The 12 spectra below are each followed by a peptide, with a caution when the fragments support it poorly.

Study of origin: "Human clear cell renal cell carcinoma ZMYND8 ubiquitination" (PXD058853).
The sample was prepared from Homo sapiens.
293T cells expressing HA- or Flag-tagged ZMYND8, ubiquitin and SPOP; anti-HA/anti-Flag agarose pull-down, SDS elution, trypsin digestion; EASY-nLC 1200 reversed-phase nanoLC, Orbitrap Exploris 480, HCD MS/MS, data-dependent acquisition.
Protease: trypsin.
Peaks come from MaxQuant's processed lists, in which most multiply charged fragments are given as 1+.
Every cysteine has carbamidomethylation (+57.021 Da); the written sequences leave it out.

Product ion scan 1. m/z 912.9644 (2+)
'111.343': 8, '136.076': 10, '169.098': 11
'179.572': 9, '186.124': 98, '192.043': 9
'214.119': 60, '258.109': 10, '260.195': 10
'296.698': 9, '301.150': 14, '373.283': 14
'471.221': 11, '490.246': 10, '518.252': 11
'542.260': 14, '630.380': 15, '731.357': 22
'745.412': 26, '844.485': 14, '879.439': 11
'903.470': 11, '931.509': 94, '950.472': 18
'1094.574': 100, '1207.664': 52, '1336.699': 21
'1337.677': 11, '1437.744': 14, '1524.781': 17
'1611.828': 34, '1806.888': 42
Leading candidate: NVSSTELYSVDQELLK (prob. 0.99)
PTMs: none; Mass error: -0.6 ppm; Backbone bonds with an ion: 12 of 15; Species: Homo sapiens
Annotated peaks: 260.195 is y2 +LK; 373.283 is y3 +L; 630.380 is y5 +QE; 745.412 is y6 +D; 844.485 is y7 +V; 931.509 is y8 +S; 1094.574 is y9 +Y; 1207.664 is y10 +L; 1336.699 is y11 +E; 1437.744 is y12 +T; 1524.781 is y13 +S; 1611.828 is y14 +S; 214.119 is b2 +NV; 301.150 is b3 +S; 731.357 is b7; 471.221 is b5-H2O; 186.124 is a2; 258.109 is int QE; 136.076 is Y immonium

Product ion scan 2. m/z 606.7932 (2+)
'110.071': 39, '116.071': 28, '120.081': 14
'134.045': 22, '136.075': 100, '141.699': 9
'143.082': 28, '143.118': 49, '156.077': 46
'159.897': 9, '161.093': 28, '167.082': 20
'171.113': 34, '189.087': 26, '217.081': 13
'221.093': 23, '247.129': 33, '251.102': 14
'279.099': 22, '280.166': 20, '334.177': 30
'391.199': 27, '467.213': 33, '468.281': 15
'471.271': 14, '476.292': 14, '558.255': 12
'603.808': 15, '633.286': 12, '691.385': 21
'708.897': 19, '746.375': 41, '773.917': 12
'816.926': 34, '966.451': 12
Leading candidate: YDPSIGIYGLD (prob. 0.99)
PTMs: none; Mass error: +0.7 ppm; Backbone bonds with an ion: 5 of 10; Species: Homo sapiens
Annotated peaks: 134.045 is y1 +D; 247.129 is y2 +L; 467.213 is y4 +YG; 279.099 is b2 +YD; 633.286 is b6; 746.375 is b7 +I; 966.451 is b9 +YG; 558.255 is b5-H2O; 251.102 is a2; 334.177 is int GIY; 391.199 is int GIYG; 468.281 is int PSIGI; 136.075 is Y immonium

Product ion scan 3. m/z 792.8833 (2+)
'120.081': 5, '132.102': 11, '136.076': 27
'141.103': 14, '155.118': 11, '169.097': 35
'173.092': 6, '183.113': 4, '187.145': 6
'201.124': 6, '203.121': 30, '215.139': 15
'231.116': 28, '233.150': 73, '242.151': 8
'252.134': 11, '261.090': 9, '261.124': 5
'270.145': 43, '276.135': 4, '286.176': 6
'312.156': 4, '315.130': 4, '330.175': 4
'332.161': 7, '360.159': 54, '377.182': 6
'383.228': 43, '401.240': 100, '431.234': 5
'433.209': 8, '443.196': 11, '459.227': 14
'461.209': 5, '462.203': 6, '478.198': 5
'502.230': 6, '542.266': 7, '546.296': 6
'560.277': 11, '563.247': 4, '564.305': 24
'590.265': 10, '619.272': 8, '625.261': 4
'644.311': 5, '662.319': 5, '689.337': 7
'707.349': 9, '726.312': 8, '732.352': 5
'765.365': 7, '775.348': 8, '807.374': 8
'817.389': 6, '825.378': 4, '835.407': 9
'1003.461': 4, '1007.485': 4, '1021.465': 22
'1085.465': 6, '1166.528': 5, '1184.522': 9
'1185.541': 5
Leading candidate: VMEVTFQGEYPATL (prob. 0.99)
PTMs: none; Mass error: -1.3 ppm; Backbone bonds with an ion: 10 of 13; Species: Homo sapiens
Annotated peaks: 132.102 is y1 +L; 233.150 is y2 +T; 401.240 is y4 +PA; 564.305 is y5 +Y; 231.116 is b2 +VM; 360.159 is b3 +E; 459.227 is b4 +V; 560.277 is b5 +T; 707.349 is b6 +F; 835.407 is b7 +Q; 1021.465 is b9 +GE; 1184.522 is b10 +Y; 215.139 is y2-H2O; 286.176 is y3-H2O; 383.228 is y4-H2O; 546.296 is y5-H2O; 732.352 is y7-H2O; 1007.485 is y9-H2O; 542.266 is b5-H2O; 689.337 is b6-H2O; 817.389 is b7-H2O; 1003.461 is b9-H2O; 1166.528 is b10-H2O; 203.121 is a2; 332.161 is a3; 431.234 is a4; 141.103 is int PA-CO; 169.097 is int PA; 173.092 is int AT; 183.113 is int VT-H2O; 201.124 is int VT; 252.134 is int PAT-H2O; 261.090 is int ME; 261.124 is int YP; 270.145 is int PAT; 276.135 is int FQ; 315.130 is int QGE; 377.182 is int TFQ; 433.209 is int YPAT; 461.209 is int MEVT; 120.081 is F immonium; 136.076 is Y immonium

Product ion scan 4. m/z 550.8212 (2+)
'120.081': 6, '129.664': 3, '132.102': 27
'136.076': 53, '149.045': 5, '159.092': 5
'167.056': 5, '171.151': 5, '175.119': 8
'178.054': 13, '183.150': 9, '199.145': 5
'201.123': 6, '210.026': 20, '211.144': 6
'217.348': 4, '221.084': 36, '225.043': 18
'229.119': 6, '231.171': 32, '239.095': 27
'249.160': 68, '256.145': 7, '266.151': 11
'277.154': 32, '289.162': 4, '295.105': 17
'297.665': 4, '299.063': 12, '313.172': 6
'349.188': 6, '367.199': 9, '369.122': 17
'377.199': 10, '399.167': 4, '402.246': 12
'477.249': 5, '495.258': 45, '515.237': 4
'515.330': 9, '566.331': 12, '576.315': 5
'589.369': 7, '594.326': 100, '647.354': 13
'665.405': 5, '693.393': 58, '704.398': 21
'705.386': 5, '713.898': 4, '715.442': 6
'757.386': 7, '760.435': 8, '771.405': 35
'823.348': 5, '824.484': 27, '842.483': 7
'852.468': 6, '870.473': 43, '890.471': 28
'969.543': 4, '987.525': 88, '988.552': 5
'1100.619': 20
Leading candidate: YLPPATQVVL (prob. 0.50)
Annotated peaks: 132.102 is y1 +L; 231.171 is y2 +V; 824.484 is y8; 277.154 is b2 +YL; 771.405 is b7; 870.473 is b8 +V; 969.543 is b9 +V; 852.468 is b8-H2O; 249.160 is a2; 842.483 is a8; 266.151 is int PPA; 367.199 is int PPAT; 495.258 is int PPATQ; 594.326 is int PPATQV; 136.076 is Y immonium

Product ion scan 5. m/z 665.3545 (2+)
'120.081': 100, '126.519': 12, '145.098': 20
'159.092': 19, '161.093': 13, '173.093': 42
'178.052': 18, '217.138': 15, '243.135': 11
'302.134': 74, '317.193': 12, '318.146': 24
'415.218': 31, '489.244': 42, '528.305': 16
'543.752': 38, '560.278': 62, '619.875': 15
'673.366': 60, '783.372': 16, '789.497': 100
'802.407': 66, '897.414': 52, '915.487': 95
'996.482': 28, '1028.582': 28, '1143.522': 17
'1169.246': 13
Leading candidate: not identified

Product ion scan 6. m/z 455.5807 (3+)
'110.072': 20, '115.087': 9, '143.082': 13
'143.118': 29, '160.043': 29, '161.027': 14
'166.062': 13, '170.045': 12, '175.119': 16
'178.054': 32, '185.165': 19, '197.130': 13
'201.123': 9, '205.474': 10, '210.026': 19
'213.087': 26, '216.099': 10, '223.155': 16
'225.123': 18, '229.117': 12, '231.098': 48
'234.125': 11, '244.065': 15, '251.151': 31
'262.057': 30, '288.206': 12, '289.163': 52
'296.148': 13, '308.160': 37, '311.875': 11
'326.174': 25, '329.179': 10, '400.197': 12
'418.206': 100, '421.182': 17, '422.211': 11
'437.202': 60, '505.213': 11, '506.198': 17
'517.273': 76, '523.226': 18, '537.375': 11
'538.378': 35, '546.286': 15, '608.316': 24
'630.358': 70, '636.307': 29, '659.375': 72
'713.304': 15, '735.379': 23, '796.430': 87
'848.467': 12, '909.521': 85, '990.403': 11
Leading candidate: QEHQIVLVEGGR (prob. 0.99)
PTMs: none; Mass error: -0.4 ppm; Backbone bonds with an ion: 7 of 11; Species: Homo sapiens
Annotated peaks: 175.119 is y1 +R; 289.163 is y3 +GG; 418.206 is y4 +E; 517.273 is y5 +V; 630.358 is y6 +L; 523.226 is b4; 636.307 is b5 +I; 735.379 is b6 +V; 848.467 is b7 +L; 400.197 is y4-H2O; 505.213 is b4-H2O; 506.198 is b4-NH3; 608.316 is a5; 110.072 is H immonium

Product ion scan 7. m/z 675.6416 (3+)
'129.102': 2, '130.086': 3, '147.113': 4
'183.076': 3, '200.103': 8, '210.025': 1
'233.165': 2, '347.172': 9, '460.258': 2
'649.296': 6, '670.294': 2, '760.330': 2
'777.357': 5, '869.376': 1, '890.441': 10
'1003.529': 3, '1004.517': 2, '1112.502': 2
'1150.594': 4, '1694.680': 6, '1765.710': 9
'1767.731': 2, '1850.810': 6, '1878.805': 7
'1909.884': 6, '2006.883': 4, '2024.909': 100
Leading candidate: DNTRPGANSPEMWSEAIK + a sodium ion in place of a proton (+21.982 Da) (site open) (prob. 0.40)
Annotated peaks: 147.113 is y1 +K; 1112.502 is y9; 1909.884 is y17; 1694.680 is b15; 1765.710 is b16 +A; 1878.805 is b17 +I; 129.102 is y1-H2O; 130.086 is y1-NH3; 1850.810 is a17; 2024.909 is precursor

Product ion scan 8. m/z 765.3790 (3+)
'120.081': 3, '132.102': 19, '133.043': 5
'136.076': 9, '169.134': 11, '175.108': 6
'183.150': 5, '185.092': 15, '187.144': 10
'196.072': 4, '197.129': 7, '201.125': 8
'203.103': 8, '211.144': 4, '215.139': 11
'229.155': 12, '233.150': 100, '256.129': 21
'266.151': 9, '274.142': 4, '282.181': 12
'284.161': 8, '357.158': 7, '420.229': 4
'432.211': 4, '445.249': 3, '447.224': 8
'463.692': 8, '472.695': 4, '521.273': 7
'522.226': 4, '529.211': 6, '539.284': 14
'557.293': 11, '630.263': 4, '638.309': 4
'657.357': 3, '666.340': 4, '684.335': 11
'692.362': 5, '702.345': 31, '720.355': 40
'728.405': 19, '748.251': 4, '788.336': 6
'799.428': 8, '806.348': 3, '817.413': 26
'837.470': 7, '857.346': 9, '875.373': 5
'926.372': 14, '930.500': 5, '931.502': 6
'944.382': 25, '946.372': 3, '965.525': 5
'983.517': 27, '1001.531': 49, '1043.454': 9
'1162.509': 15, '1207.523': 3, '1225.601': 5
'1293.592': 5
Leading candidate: TTAPSVYPLAPVCGDTTGSSVTL (prob. 0.90)
PTMs: only the fixed ones; Mass error: +0.2 ppm; Backbone bonds with an ion: 9 of 22
Annotated peaks: 132.102 is y1 +L; 233.150 is y2 +T; 1293.592 is y13; 203.103 is b2 +TT; 274.142 is b3 +A; 557.293 is b6 +PSV; 720.355 is b7 +Y; 817.413 is b8 +P; 930.500 is b9 +L; 1001.531 is b10 +A; 215.139 is y2-H2O; 185.092 is b2-H2O; 256.129 is b3-H2O; 539.284 is b6-H2O; 702.345 is b7-H2O; 983.517 is b10-H2O; 175.108 is a2; 692.362 is a7; 169.134 is int PV-CO; 183.150 is int PL-CO; 197.129 is int PV; 201.125 is int VT; 211.144 is int PL; 266.151 is int PSV-H2O; 282.181 is int PLA; 284.161 is int PSV; 357.158 is int PVC; 447.224 is int PSVY; 529.211 is int PVCGD; 657.357 is int PSVYPL; 133.043 is C(cam) immonium; 136.076 is Y immonium

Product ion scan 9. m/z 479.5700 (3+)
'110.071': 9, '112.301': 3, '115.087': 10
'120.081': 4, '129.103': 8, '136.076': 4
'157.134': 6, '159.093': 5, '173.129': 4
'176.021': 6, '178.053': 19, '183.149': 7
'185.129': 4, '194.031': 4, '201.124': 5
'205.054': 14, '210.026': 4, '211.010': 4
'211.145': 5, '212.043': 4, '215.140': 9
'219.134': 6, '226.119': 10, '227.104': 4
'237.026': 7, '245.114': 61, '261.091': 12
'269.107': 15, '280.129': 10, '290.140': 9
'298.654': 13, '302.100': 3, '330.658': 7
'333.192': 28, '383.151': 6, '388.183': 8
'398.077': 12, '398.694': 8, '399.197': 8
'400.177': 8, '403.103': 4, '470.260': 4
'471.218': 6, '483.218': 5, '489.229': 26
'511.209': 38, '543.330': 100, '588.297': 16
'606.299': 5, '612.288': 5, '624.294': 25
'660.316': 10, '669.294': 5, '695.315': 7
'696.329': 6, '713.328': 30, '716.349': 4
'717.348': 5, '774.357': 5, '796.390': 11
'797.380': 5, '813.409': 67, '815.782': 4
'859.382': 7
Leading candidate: MHNQIPQVTSD[Dehydrated]GK (prob. 0.50); MHNQIPQVTS[Dehydrated]DGK (prob. 0.30); MHNQIPQVT[Dehydrated]SDGK (prob. 0.10)
Species: Homo sapiens
Annotated peaks (best match): 388.183 is y4; 489.229 is y5 +T; 588.297 is y6 +V; 716.349 is y7 +Q; 813.409 is y8 +P; 269.107 is b2 +MH; 383.151 is b3 +N; 511.209 is b4 +Q; 624.294 is b5 +I; 129.103 is y1-H2O; 471.218 is y5-H2O; 796.390 is y8-NH3; 398.694 is y8-NH3^2; 110.071 is H immonium; 399.197 is y8-NH3^2 iso1

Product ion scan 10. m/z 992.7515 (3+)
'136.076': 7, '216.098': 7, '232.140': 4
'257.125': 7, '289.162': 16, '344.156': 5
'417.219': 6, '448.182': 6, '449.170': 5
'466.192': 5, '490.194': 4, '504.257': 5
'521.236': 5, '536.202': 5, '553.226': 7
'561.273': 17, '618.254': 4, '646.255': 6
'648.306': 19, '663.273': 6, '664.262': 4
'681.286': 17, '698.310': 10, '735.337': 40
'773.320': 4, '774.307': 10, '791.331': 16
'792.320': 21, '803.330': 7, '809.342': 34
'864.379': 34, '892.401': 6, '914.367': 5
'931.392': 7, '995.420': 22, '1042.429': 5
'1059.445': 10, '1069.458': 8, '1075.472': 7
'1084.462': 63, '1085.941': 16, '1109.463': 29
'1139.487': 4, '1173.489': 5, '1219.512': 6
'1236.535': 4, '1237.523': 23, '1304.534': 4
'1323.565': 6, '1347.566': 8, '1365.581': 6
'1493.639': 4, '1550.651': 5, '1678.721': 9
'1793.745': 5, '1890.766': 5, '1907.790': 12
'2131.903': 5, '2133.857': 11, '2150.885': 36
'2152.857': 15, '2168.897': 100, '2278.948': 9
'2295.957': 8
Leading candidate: QSSYSQQPYNN[Deamidated]QGQQQNMESSGSQGGR (prob. 0.85); QSSYSQQPYN[Deamidated]NQGQQQNMESSGSQGGR (prob. 0.10)
PTMs: deamidation on N11; Mass error: -0.3 ppm; Backbone bonds with an ion: 22 of 26; Species: Homo sapiens
Annotated peaks (best match): 232.140 is y2 +GR; 289.162 is y3 +G; 417.219 is y4 +Q; 504.257 is y5 +S; 561.273 is y6 +G; 648.306 is y7 +S; 735.337 is y8 +S; 864.379 is y9 +E; 995.420 is y10 +M; 1109.463 is y11 +N; 1237.523 is y12 +Q; 1365.581 is y13 +Q; 1493.639 is y14 +Q; 1550.651 is y15 +G; 1678.721 is y16 +Q; 1793.745 is y17 +N[Deamidated]; 1907.790 is y18 +N; 1084.462 is y20^2 +PY; 2295.957 is y21 +Q; 216.098 is b2 +QS; 466.192 is b4 +SY; 553.226 is b5 +S; 681.286 is b6 +Q; 809.342 is b7 +Q; 1069.458 is b9 +PY; 1219.512 is y12-H2O; 1347.566 is y13-H2O; 1890.766 is y18-NH3; 2150.885 is y20-NH3; 2278.948 is y21-NH3; 1139.487 is y21-H2O^2; 448.182 is b4-H2O; 449.170 is b4-NH3; 536.202 is b5-NH3; 663.273 is b6-H2O; 664.262 is b6-NH3; 791.331 is b7-H2O; 792.320 is b7-NH3; 257.125 is int QQ; 344.156 is int SQQ; 490.194 is int PYNN[Deamidated]; 618.254 is int PYNN[Deamidated]Q; 136.076 is Y immonium

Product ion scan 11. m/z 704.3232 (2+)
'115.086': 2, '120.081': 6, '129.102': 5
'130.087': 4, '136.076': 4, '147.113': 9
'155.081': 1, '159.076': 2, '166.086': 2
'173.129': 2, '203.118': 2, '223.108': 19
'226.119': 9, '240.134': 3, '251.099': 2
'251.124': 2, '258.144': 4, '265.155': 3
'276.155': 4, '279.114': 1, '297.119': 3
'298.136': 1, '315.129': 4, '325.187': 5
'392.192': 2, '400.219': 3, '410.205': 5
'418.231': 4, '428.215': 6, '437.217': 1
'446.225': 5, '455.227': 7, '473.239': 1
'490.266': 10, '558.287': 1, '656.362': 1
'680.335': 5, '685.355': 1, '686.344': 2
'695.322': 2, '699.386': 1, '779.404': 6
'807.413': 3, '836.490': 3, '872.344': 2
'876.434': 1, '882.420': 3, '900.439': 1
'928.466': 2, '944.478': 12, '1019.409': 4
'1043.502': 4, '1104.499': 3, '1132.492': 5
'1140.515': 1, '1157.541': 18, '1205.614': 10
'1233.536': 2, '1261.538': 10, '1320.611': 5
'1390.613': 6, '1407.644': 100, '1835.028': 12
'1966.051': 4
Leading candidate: unknown

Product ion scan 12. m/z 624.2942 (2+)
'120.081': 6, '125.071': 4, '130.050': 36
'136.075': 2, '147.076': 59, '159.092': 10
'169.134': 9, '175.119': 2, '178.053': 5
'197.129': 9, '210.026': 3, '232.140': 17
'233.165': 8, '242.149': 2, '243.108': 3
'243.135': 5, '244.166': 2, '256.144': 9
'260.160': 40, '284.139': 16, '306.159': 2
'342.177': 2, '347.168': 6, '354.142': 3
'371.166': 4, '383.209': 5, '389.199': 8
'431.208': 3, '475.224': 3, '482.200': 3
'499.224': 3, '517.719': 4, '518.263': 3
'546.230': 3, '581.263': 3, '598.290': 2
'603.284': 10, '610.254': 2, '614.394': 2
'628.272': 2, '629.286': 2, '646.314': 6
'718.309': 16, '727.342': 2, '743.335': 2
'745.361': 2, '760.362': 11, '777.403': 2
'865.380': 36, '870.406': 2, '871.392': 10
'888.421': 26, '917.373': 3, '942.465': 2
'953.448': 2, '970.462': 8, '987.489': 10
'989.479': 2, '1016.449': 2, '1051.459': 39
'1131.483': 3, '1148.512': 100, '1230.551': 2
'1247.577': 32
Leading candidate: VPWFDQQN[Deamidated]GR (prob. 0.99)
PTMs: deamidation on N8; Mass error: +0.6 ppm; Backbone bonds with an ion: 9 of 9; Species: Homo sapiens
Annotated peaks: 175.119 is y1 +R; 232.140 is y2 +G; 347.168 is y3 +N[Deamidated]; 475.224 is y4 +Q; 603.284 is y5 +Q; 718.309 is y6 +D; 865.380 is y7 +F; 1051.459 is y8 +W; 1148.512 is y9 +P; 197.129 is b2 +VP; 383.209 is b3 +W; 1016.449 is b8; 517.719 is y8-NH3^2; 1131.483 is y9-NH3; 169.134 is a2; 1247.577 is precursor; 256.144 is int PW-CO; 284.139 is int PW; 431.208 is int PWF; 120.081 is F immonium; 159.092 is W immonium